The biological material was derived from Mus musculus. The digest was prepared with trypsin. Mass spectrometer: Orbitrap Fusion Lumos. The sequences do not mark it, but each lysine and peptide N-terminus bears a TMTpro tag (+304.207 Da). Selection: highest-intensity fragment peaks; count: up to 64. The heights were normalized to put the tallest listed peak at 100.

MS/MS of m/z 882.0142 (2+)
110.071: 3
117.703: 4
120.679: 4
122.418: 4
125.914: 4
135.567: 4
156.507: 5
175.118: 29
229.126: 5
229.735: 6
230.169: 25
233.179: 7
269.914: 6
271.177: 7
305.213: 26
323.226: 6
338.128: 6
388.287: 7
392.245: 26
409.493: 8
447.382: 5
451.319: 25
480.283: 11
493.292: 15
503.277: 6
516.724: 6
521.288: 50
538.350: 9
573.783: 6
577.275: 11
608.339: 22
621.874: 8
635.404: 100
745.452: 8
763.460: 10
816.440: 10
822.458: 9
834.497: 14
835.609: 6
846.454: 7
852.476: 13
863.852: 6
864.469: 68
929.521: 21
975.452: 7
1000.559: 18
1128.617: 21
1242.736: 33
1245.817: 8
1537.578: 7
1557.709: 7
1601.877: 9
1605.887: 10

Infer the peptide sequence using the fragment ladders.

The neutral mass calculated from the precursor m/z 882.0142 and charge 2+ is 1762.014 Da.

y ions, from the C-terminus, starting at water plus a proton (19.018):
y1 451.319: +432.301 = K(+304.21)
y2 538.350: +87.031 = S
y3 635.404: +97.054 = P
y4 763.460: +128.056 = Q
y5 834.497: +71.037 = A
y(n) 1242.736: +408.239 = an unresolved gap
The last y ion falls 520.29 short of MH+, which corresponds to possibly C + L/I, or D + T, or E + S, after taking off the terminal +304.21

b ladder, starting at 1.007 for a proton, read from the N-terminus:
b1 392.245: +391.238 = S with the terminal +304.21
b2 521.288: +129.043 = E
b(n) 816.440: +295.152 = an unresolved gap
b(n) 929.521: +113.081 = L/I
b(n) 1000.559: +71.038 = A
b(n) 1128.617: +128.058 = Q
(MH+ - H2O) less the final b ion: 616.39 = an unresolved gap

Combined: SE[295.152]LAQPSK. These steps give only the mass of each gap. Leu and Ile weigh the same, so both are written L.

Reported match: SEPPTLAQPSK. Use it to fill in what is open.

295.152: PPT, 295.153 by calculation
The whole peptide comes to 1762.012 Da, against 1762.014 measured.

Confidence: confident, 99%
Peak assignments: 451.319: y_1 +K, 538.350: y_2 +S, 635.404: y_3 +P, 763.460: y_4 +Q, 834.497: y_5 +A, 1242.736: y_9, 621.874: y_9^2+, 392.245: b_1 +S, 521.288: b_2 +E, 816.440: b_5 +PPT, 929.521: b_6 +L, 1000.559: b_7 +A, 1128.617: b_8 +Q, 745.452: y_4-H2O, 503.277: b_2-H2O, 493.292: a_2, 480.283: int. PPTLA, 608.339: int. PPTLAQ, 305.213: cleaved tag